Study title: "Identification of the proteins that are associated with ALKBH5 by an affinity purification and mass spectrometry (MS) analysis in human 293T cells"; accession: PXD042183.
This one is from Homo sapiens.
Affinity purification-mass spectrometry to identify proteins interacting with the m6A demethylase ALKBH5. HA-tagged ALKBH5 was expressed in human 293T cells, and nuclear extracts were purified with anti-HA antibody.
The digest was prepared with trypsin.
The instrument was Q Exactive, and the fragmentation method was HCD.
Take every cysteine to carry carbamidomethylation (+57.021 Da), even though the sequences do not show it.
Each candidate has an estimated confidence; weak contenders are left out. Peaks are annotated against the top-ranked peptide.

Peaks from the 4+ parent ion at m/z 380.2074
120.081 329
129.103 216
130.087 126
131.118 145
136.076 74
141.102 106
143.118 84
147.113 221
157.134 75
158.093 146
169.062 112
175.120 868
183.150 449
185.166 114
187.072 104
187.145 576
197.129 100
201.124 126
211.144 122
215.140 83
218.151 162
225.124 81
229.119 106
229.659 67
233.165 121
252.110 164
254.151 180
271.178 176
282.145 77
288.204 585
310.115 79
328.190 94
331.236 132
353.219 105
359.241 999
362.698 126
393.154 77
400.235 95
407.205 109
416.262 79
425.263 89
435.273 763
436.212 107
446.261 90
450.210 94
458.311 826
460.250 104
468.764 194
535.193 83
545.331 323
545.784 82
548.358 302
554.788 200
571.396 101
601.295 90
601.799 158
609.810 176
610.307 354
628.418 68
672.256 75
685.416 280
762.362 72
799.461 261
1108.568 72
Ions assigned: 175.120: y1; 288.204: y2; 435.273: y3; 548.358: y4; 685.416: y5; 799.461: y6; 400.235: y6^2; 468.764: y7^2; 1108.568: y9; 554.788: y9^2; 158.093: y1-17; 271.178: y2-17; 460.250: y7-17^2; 545.784: y9-18^2; 609.810: y10-18^2; 610.307: y10-17^2; 141.102: a2; 310.115: int GDH; 120.081: immonium F
Proposed peptide: APLQGDHNHLFIR - 0.99
PTMs: none
Molecular formula: C68H104N22O18
Intensity explained: 41%
Protein's organism: Homo sapiens
Precursor neutral mass: 1516.800 Da
Likely also present: EGIVALR (2+, m/z 379.23): 187.072: b2; 359.241: y3; 458.311: y4; 571.396: y5; 628.418: y6